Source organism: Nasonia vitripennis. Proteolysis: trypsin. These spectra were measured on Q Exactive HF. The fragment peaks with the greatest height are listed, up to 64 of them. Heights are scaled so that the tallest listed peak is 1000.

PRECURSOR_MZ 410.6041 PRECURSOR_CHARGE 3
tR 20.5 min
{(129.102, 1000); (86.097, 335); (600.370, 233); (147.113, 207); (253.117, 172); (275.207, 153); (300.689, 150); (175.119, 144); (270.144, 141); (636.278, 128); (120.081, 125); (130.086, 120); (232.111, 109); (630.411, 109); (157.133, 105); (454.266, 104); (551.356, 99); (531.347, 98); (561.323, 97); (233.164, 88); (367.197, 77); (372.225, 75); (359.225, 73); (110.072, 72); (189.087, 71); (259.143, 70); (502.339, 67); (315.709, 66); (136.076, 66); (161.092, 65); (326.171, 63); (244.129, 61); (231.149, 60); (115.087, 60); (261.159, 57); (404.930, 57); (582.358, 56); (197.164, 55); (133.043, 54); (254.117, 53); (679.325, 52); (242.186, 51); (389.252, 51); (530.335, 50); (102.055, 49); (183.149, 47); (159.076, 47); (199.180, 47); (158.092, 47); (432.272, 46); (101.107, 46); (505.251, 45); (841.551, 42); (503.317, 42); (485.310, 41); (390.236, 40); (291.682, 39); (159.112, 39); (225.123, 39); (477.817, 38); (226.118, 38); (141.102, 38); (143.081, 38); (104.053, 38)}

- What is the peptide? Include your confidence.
  KFIIKPIDKK (0.99)

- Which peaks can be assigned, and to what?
  147.113 = y1 +K, 275.207 = y2 +K, 390.236 = y3 +D, 503.317 = y4 +I, 600.370 = y5 +P, 300.689 = y5++, 841.551 = y7 +IK, 477.817 = y8++ +I, 551.356 = y9++ +F, 389.252 = b3 +KFI, 502.339 = b4 +I, 129.102 = y1-H2O, 130.086 = y1-NH3, 582.358 = y5-H2O, 291.682 = y5-H2O++, 259.143 = b2-NH3, 372.225 = b3-NH3, 485.310 = b4-NH3, 101.107 = a1, 404.930 = parent-NH3+++, 326.171 = internal PID, 454.266 = internal KPID, 86.097 = L/I immonium, 120.081 = F immonium

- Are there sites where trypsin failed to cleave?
  2, after K1 and K9.

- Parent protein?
  Moesin/ezrin/radixin homolog 1 (A0A7M7TEJ8), residues 294 to 303 (shared; other genes: 7).

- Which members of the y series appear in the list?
  y1, y2, y3, y4, y5, y7, y8 and y9.

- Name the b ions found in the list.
  b3 and b4.